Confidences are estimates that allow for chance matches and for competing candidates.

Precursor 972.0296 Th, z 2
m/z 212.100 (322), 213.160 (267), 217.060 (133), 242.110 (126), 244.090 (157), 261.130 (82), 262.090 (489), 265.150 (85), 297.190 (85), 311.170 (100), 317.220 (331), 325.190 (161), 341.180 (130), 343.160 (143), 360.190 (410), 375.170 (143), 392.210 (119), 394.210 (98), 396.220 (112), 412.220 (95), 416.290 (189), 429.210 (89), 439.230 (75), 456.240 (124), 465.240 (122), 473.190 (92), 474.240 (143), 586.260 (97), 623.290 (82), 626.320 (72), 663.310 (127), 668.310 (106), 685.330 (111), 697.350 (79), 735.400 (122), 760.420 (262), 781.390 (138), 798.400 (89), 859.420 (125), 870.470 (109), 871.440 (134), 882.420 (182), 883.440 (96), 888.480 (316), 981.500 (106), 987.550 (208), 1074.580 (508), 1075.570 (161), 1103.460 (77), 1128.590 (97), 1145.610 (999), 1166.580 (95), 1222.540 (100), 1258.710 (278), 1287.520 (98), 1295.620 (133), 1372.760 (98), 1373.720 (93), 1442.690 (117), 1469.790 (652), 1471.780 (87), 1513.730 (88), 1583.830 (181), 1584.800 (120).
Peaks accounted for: 317.220 -> y3+ +GLK; 416.290 -> y4+ +V; 760.420 -> y7+ +TNE; 888.480 -> y8+ +Q; 987.550 -> y9+ +V; 1074.580 -> y10+ +S; 1145.610 -> y11+ +A; 1258.710 -> y12+ +I; 1372.760 -> y13+ +N; 1469.790 -> y14+ +P; 735.400 -> y14++; 1583.830 -> y15+ +N; 213.160 -> b2+ +VL; 360.190 -> b3+ +M(ox); 474.240 -> b4+ +N; 685.330 -> b6+ +PN; 870.470 -> y8-H2O+; 871.440 -> y8-NH3+; 1128.590 -> y11-NH3+; 668.310 -> b6-NH3+; 781.390 -> b7-NH3+; 1166.580 -> b11-NH3+; 325.190 -> PNI internal; 343.160 -> NEV internal; 375.170 -> LM(ox)N internal; 439.230 -> NPNI internal
Proposed sequence: VLM(ox)NPNIASVQTNEVGLK (0.90)
Precursor mass error: +13.0 ppm
Explained intensity: 57%
Species: Rattus norvegicus
Measured neutral mass: 1942.045 Da
Specificity: one end was not made by the enzyme
Order not fixed by the main ion series: V1-L2, T12-E14, G16-K18

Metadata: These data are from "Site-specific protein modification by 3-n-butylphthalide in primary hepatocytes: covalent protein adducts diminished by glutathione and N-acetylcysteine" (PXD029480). Taxon: Rattus norvegicus. Enzyme used for proteolysis: trypsin. The instrument was Q Exactive HF-X.